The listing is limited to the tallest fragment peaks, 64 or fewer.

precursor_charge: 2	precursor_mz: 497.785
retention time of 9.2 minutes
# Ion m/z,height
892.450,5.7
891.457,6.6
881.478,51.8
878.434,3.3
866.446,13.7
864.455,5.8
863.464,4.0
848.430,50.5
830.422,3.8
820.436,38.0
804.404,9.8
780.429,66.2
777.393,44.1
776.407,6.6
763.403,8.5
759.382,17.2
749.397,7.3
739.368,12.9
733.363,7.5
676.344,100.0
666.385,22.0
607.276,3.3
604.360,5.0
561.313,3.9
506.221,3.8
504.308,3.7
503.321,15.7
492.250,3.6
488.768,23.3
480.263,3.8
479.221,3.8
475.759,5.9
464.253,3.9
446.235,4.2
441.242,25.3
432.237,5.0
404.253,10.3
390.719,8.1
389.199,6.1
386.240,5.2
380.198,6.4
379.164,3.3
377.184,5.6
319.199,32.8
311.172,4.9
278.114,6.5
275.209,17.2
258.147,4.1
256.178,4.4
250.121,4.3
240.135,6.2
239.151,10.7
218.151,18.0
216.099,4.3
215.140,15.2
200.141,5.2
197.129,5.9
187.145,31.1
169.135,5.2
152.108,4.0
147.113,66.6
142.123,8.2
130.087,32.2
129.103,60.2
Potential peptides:
  LTNYVEKK | 99%
Modified residues: none | Molecular formula: C45H75N11O14 | Cleavages seen: 7 of 7 | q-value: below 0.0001 | Taxon: Methanococcus maripaludis | Order not shown by the fragments: none
Fragment matches: 147.113 [y1] | 275.209 [y2] | 404.253 [y3] | 503.321 [y4] | 666.385 [y5] | 780.429 [y6] | 390.719 [y6++] | 881.478 [y7] | 441.242 [y7++] | 215.140 [b2] | 492.250 [b4] | 129.103 [y1-H2O] | 130.087 [y1-NH3] | 386.240 [y3-H2O] | 763.403 [y6-NH3] | 863.464 [y7-H2O] | 864.455 [y7-NH3] | 432.237 [y7-H2O++] | 197.129 [b2-H2O] | 311.172 [b3-H2O] | 187.145 [a2] | 464.253 [a4] | 216.099 [internal TN] | 240.135 [internal EK-H2O] | 250.121 [internal NY-CO] | 258.147 [internal EK] | 278.114 [internal NY] | 377.184 [internal NYV] | 379.164 [internal TNY]
Probably co-isolated: VRFTGDTAK [z=2] - 218.151 [y2] | 256.178 [b2] | 319.199 [y3] | 561.313 [b5] | 676.344 [b6] | 739.368 [y7] | 777.393 [b7] | 848.430 [b8]

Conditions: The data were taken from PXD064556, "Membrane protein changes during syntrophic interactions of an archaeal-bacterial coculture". The study covers Nitratidesulfovibrio vulgaris str. Hildenborough and Methanococcus maripaludis S2. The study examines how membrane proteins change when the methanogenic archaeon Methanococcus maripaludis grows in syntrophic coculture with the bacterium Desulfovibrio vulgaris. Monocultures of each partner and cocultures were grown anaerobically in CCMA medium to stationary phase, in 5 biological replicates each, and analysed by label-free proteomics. The sample: material: whole cells; medium: CCMA medium, anaerobic, 37 °C; time: stationary phase. Cleaved with trypsin. MS instrument: Orbitrap Exploris 480 | fragmentation: HCD.